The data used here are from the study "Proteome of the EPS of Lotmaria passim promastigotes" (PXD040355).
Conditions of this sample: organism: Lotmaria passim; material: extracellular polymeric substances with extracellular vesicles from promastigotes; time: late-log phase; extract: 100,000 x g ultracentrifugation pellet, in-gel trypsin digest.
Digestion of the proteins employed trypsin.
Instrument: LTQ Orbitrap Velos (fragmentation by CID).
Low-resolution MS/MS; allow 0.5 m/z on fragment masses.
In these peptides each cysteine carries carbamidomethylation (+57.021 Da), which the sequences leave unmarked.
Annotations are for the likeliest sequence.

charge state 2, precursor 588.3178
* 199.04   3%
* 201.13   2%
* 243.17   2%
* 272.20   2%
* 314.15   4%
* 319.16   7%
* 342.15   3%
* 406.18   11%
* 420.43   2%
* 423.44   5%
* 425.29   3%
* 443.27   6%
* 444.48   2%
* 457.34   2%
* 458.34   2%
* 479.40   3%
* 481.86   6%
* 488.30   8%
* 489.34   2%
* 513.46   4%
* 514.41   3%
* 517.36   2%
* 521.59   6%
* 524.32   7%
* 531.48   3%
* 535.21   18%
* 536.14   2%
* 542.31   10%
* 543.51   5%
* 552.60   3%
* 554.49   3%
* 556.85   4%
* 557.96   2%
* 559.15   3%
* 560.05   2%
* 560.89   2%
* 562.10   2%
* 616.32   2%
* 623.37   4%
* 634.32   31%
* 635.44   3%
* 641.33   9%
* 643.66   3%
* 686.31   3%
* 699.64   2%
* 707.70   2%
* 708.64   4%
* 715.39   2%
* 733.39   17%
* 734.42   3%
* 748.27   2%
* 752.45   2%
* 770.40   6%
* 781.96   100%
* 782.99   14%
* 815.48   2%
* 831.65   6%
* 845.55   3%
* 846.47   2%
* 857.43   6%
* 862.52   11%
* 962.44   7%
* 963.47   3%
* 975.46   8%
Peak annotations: 319.16 = y3, 406.18 = y4, 535.21 = y5, 634.32 = y6, 733.39 = y7, 862.52 = y8, 975.46 = y9, 201.13 = b2, 314.15 = b3, 443.27 = b4, 542.31 = b5, 641.33 = b6, 770.40 = b7, 857.43 = b8, 616.32 = y6-H2O, 715.39 = y7-H2O, 425.29 = b4-H2O, 524.32 = b5-H2O, 623.37 = b6-H2O, 752.45 = b7-H2O, 536.14 = y5 13C, 543.51 = b5 13C, 635.44 = y6 13C, 734.42 = y7 13C
Best match: SLLEVVESGSR - 0.99
Calculated mass: 1174.6194 Da
Precursor error: +1.4 ppm
Explained intensity: 43%
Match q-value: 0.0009
Precursor neutral mass: 1174.621 Da
Order taken from the database: S1-L2, G9-R11